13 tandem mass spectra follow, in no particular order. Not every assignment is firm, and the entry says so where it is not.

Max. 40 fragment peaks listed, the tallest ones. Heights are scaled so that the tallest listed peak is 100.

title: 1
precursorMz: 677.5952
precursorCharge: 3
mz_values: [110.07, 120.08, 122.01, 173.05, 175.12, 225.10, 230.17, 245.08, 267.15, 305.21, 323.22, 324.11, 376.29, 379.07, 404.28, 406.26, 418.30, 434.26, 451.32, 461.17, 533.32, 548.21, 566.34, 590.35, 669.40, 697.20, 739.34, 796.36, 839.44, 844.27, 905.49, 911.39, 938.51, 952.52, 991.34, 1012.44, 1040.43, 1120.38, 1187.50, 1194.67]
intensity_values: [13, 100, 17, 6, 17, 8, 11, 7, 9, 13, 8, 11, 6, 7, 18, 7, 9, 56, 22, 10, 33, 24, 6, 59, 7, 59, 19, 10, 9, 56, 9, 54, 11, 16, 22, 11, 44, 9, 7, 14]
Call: [+304.2071]-EVGC[+45.9877]GDEFFC[+45.9877]SHC[+45.9877]R - probable
Matched peaks: [(110.07, "imm. H"), (120.08, "imm. F"), (173.05, "GD internal"), (175.12, "y1"), (225.10, "SH internal"), (245.08, "DE internal"), (305.21, "intact tag"), (324.11, "y2"), (379.07, "GC[+45.9877]GD internal"), (406.26, "a1"), (434.26, "b1"), (461.17, "y3"), (533.32, "b2"), (548.21, "y4"), (590.35, "b3"), (697.20, "y5"), (739.34, "b4"), (796.36, "b5"), (844.27, "y6"), (911.39, "b6"), (991.34, "y7"), (1012.44, "a7"), (1040.43, "b7"), (1120.38, "y8"), (1187.50, "b8")]

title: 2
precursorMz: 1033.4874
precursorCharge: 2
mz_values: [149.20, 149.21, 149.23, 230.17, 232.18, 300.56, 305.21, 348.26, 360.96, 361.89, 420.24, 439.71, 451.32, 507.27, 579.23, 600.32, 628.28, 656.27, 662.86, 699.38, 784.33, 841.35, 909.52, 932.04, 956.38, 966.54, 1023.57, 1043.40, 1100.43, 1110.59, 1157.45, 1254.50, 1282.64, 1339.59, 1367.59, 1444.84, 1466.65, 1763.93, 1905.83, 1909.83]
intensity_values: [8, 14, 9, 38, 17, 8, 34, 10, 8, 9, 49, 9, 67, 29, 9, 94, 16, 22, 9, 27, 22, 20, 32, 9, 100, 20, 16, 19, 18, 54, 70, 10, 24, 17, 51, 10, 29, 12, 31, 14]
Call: [+304.2071]-DSC[+45.9877]QGDSGGPLVC[+45.9877]K[+304.2071] - probable
Matched peaks: [(305.21, "intact tag"), (420.24, "b1"), (451.32, "y1"), (507.27, "b2"), (600.32, "y2"), (628.28, "a3"), (656.27, "b3"), (699.38, "y3"), (784.33, "b4"), (841.35, "b5"), (909.52, "y5"), (956.38, "b6"), (966.54, "y6"), (1023.57, "y7"), (1043.40, "b7"), (1100.43, "b8"), (1110.59, "y8"), (1157.45, "b9"), (1254.50, "b10"), (1282.64, "y10"), (1339.59, "a11"), (1367.59, "b11"), (1466.65, "b12")]

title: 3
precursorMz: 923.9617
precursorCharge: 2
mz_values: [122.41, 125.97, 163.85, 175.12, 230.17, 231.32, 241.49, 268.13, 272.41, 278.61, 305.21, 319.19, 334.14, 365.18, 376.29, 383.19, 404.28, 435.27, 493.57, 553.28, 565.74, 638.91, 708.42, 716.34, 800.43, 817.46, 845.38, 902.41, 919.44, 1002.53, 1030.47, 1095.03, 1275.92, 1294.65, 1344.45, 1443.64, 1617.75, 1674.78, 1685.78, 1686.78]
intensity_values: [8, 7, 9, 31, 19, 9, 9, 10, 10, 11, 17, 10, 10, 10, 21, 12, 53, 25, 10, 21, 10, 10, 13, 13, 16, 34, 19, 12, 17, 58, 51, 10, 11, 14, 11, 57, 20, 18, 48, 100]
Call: [+304.2071]-VC[+45.9877]YEGQPVGEFIR - probable
Matched peaks: [(175.12, "y1"), (305.21, "intact tag"), (334.14, "GEF internal"), (376.29, "a1"), (383.19, "PVGE internal"), (404.28, "b1"), (435.27, "y3"), (553.28, "b2"), (716.34, "b3"), (800.43, "y7-NH3"), (817.46, "y7"), (845.38, "b4"), (902.41, "b5"), (1002.53, "y9"), (1030.47, "b6"), (1294.65, "y11"), (1443.64, "y12")]

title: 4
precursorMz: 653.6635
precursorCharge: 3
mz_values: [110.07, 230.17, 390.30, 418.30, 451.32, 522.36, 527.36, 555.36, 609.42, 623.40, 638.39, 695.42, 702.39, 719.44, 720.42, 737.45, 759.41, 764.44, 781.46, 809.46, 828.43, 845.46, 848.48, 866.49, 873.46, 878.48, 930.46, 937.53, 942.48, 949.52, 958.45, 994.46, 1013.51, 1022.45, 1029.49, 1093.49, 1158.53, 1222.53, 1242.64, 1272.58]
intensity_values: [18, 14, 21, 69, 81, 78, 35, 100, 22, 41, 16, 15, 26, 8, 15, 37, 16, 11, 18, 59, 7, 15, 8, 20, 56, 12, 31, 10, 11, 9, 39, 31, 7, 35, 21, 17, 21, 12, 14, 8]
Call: [+304.2071]-IHM[+15.9949]GNC[+45.9877]AENTAK[+304.2071] - probable
Matched peaks: [(110.07, "imm. H"), (390.30, "a1"), (418.30, "b1"), (451.32, "y1"), (522.36, "y2"), (527.36, "a2"), (555.36, "b2"), (623.40, "y3"), (638.39, "b3-CH4SO"), (695.42, "b4-CH4SO"), (702.39, "b3"), (719.44, "y4-H2O"), (720.42, "y4-NH3"), (737.45, "y4"), (759.41, "b4"), (809.46, "b5-CH4SO"), (845.46, "a5"), (848.48, "y5-H2O"), (866.49, "y5"), (873.46, "b5"), (937.53, "y6"), (958.45, "b6-CH4SO"), (994.46, "a6"), (1022.45, "b6"), (1029.49, "b7-CH4SO"), (1093.49, "b7"), (1158.53, "b8-CH4SO"), (1222.53, "b8"), (1272.58, "b9-CH4SO")]

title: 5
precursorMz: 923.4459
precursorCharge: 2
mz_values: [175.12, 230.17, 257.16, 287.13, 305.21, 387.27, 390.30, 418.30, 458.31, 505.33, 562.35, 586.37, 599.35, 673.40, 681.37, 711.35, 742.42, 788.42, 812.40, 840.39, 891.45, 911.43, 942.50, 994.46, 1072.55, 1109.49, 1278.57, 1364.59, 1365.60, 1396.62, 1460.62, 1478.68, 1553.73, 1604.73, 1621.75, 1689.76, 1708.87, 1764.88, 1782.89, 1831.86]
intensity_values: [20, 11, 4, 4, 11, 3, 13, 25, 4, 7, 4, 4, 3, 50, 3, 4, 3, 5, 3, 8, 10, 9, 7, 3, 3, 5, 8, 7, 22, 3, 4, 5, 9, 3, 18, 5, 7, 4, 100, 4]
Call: [+304.2071]-LSGC[+45.9877]EAM[+15.9949]DSQALVR - probable
Matched peaks: [(175.12, "y1"), (257.16, "y2-NH3"), (287.13, "SQA internal"), (305.21, "intact tag"), (387.27, "y3"), (390.30, "a1"), (418.30, "b1"), (458.31, "y4"), (505.33, "b2"), (562.35, "b3"), (586.37, "y5"), (673.40, "y6"), (711.35, "b4"), (788.42, "y7"), (812.40, "a5"), (840.39, "b5"), (891.45, "parent-CH4SO²⁺"), (911.43, "b6"), (942.50, "y9-CH4SO"), (994.46, "b7-CH4SO"), (1109.49, "b8-CH4SO"), (1364.59, "y13-CH4SO")]

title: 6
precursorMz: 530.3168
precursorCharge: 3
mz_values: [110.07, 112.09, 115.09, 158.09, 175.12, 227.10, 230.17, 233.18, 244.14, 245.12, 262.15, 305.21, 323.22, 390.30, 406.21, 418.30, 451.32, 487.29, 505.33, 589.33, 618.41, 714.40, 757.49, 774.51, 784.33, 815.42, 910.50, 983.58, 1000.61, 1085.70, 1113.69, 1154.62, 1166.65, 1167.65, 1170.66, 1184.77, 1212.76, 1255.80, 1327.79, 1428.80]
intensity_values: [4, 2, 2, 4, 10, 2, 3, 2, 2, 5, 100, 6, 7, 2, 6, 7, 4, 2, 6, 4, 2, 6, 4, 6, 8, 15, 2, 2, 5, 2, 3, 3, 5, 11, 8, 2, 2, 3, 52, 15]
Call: [TMTpro]-LSLRPELVDSR - confident
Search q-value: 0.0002
Residues whose order the peaks leave open: P5-E6
Matched peaks: [(112.09, "imm. R-NH3"), (158.09, "y1-NH3"), (175.12, "y1"), (227.10, "PE internal"), (244.14, "y2-H2O"), (245.12, "y2-NH3"), (262.15, "y2"), (305.21, "intact tag"), (390.30, "a1"), (418.30, "b1"), (505.33, "b2"), (589.33, "y5"), (618.41, "b3"), (757.49, "b4-NH3"), (774.51, "b4"), (815.42, "y7"), (983.58, "b6-NH3"), (1000.61, "b6"), (1085.70, "a7"), (1113.69, "b7"), (1154.62, "y10-NH3"), (1184.77, "a8"), (1212.76, "b8"), (1327.79, "b9")]

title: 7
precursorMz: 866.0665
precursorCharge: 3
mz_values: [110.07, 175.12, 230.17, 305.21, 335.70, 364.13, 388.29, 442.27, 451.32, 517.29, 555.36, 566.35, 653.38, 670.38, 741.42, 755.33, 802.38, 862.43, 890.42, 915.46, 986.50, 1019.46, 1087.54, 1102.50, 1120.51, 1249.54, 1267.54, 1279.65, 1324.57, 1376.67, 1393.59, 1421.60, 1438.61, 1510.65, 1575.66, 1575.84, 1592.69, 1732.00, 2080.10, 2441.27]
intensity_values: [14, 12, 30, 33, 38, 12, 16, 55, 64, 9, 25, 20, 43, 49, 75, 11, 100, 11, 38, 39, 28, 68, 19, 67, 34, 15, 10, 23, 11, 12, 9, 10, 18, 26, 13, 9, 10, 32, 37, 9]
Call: [+304.2071]-HLDAC[+45.9877]ETM[+15.9949]GNATAIC[+45.9877]SDK[+304.2071] - probable
Matched peaks: [(110.07, "imm. H"), (305.21, "intact tag"), (335.70, "b3²⁺"), (442.27, "b1"), (451.32, "y1"), (555.36, "b2"), (566.35, "y2"), (653.38, "y3"), (670.38, "b3"), (741.42, "b4"), (755.33, "b11²⁺"), (802.38, "y4"), (862.43, "a5"), (890.42, "b5"), (915.46, "y5"), (986.50, "y6"), (1019.46, "b6"), (1087.54, "y7"), (1102.50, "b7-H2O"), (1120.51, "b7"), (1249.54, "b8-H2O"), (1267.54, "b8"), (1324.57, "b9"), (1438.61, "b10"), (1592.69, "b12-H2O")]

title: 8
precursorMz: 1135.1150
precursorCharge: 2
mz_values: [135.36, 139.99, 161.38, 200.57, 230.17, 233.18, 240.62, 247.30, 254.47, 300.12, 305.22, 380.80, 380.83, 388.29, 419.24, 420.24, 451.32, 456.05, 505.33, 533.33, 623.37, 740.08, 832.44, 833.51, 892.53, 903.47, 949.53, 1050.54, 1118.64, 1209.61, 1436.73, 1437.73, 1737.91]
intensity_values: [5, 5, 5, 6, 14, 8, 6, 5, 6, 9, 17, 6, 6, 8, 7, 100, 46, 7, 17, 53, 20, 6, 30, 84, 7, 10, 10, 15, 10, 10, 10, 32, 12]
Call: [TMTpro]-DIPSDAFTGLDPLGDK[TMTpro] - confident
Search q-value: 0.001
Residues whose order the peaks leave open: P3-D5, G9-D11, P12-L13, G14-D15
Matched peaks: [(300.12, "PSD internal"), (305.22, "intact tag"), (420.24, "b1"), (451.32, "y1"), (505.33, "a2"), (533.33, "b2"), (623.37, "y3"), (832.44, "b5"), (833.51, "y5"), (903.47, "b6"), (1050.54, "b7"), (1118.64, "y8"), (1436.73, "b11")]

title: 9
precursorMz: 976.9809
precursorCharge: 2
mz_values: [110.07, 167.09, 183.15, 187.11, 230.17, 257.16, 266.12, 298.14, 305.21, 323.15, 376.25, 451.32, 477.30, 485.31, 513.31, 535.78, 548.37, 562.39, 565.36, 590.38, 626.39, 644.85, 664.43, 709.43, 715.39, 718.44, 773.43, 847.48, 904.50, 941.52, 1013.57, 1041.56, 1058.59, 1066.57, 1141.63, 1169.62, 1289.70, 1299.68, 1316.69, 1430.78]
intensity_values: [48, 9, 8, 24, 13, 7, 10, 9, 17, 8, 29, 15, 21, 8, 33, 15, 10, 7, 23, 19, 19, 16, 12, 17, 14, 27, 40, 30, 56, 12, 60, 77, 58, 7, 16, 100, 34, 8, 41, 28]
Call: [+304.2071]-ATLQEGHQFLC[+45.9877]STPA - probable
Matched peaks: [(110.07, "imm. H"), (187.11, "y2"), (266.12, "HQ internal"), (305.21, "intact tag"), (323.15, "GHQ internal"), (376.25, "b1"), (477.30, "b2"), (562.39, "a3"), (590.38, "b3"), (715.39, "b10²⁺"), (718.44, "b4"), (847.48, "b5"), (904.50, "b6"), (1013.57, "a7"), (1041.56, "b7"), (1141.63, "a8"), (1169.62, "b8"), (1316.69, "b9")]

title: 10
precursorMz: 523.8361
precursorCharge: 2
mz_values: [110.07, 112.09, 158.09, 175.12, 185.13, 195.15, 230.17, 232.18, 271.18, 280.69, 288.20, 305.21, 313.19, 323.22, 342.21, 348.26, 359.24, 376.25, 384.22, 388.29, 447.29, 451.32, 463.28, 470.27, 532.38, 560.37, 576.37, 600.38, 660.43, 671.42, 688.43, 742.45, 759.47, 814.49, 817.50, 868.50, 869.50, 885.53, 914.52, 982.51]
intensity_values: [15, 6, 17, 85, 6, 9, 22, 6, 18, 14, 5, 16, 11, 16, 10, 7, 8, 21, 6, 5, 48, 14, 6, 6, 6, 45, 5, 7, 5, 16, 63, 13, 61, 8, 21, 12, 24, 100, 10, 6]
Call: [TMTpro]-AALQALR - possible; alternatively [TMTpro]-AALQAIR - possible
Mass alone cannot separate the I and L versions.
Matched peaks (best match): [(112.09, "imm. R-NH3"), (158.09, "y1-NH3"), (175.12, "y1"), (185.13, "AL internal"), (271.18, "y2-NH3"), (288.20, "y2"), (305.21, "intact tag"), (313.19, "ALQ internal"), (342.21, "y3-NH3"), (348.26, "a1"), (359.24, "y3"), (376.25, "b1"), (384.22, "ALQA internal"), (447.29, "b2"), (470.27, "y4-NH3"), (532.38, "a3"), (560.37, "b3"), (600.38, "y5"), (660.43, "a4"), (671.42, "y6"), (688.43, "b4"), (759.47, "b5")]

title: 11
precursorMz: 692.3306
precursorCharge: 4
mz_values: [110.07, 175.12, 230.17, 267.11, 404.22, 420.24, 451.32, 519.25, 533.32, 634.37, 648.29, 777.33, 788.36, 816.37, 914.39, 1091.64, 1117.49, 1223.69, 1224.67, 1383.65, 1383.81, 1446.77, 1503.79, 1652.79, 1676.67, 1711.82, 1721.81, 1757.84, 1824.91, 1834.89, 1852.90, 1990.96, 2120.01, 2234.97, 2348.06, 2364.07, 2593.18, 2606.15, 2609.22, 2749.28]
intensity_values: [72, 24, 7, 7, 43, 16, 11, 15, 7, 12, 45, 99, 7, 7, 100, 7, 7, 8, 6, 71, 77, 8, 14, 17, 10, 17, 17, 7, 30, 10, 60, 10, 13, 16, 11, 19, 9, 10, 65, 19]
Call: [+304.2071]-DLTLSTRPEEGC[+45.9877]SLHEEDTQR - probable
Matched peaks: [(110.07, "imm. H"), (175.12, "y1"), (267.11, "HE internal"), (404.22, "y3"), (420.24, "b1"), (519.25, "y4"), (533.32, "b2"), (634.37, "b3"), (648.29, "y5"), (777.33, "y6"), (788.36, "b18³⁺"), (914.39, "y7"), (1091.64, "b7"), (1117.49, "y19²⁺"), (1383.65, "parent²⁺"), (1446.77, "b10"), (1503.79, "b11"), (1652.79, "b12"), (1721.81, "b13-H2O"), (1824.91, "a14"), (1834.89, "b14-H2O"), (1852.90, "b14")]

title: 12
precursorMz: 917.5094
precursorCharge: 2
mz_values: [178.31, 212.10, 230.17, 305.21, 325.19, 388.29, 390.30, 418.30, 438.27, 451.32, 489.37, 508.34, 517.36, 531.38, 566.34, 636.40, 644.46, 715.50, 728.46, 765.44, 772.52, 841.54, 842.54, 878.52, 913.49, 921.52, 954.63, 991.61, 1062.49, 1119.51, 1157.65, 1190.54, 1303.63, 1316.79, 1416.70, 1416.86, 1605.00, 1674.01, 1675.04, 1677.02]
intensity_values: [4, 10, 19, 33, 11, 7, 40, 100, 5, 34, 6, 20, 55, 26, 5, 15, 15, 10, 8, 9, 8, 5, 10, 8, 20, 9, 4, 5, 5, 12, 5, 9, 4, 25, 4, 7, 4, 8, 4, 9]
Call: [+304.2071]-ILLAGC[+45.9877]PSYDK[+304.2071] - probable
Matched peaks: [(305.21, "intact tag"), (390.30, "a1"), (418.30, "b1"), (451.32, "y1"), (531.38, "b2"), (566.34, "y2"), (644.46, "b3"), (715.50, "b4"), (772.52, "b5"), (913.49, "y5"), (921.52, "b6"), (1062.49, "y6"), (1119.51, "y7"), (1190.54, "y8"), (1303.63, "y9")]

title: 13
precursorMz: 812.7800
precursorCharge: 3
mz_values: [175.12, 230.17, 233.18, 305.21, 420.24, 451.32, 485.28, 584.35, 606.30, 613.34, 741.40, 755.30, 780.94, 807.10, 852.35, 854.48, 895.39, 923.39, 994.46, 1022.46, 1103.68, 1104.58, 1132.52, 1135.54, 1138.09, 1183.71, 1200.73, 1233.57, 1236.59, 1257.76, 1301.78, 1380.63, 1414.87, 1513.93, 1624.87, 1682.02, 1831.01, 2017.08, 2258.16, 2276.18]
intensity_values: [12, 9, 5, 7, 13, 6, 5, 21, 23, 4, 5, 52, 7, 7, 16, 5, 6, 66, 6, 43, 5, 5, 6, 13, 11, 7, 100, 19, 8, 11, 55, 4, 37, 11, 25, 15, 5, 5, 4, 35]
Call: [+304.2071]-DGEC[+45.9877]PAVITPSK[+304.2071]PLAQR - probable
Matched peaks: [(175.12, "y1"), (305.21, "intact tag"), (420.24, "b1"), (584.35, "y5"), (606.30, "b3"), (755.30, "b4"), (807.10, "parent-NH3³⁺"), (852.35, "b5"), (895.39, "a6"), (923.39, "b6"), (994.46, "a7"), (1022.46, "b7"), (1103.68, "y7"), (1135.54, "b8"), (1183.71, "y8-NH3"), (1200.73, "y8"), (1236.59, "b9"), (1301.78, "y9"), (1414.87, "y10"), (1513.93, "y11"), (1682.02, "y13"), (1831.01, "y14"), (2017.08, "y16")]

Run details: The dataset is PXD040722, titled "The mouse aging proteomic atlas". Sample from Mus musculus. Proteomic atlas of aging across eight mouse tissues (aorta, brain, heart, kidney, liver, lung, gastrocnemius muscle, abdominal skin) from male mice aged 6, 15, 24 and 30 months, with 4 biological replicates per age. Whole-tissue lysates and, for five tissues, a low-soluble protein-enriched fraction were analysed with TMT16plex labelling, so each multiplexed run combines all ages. Proteolysis was carried out with trypsin. The peptides were measured on Orbitrap Fusion Lumos.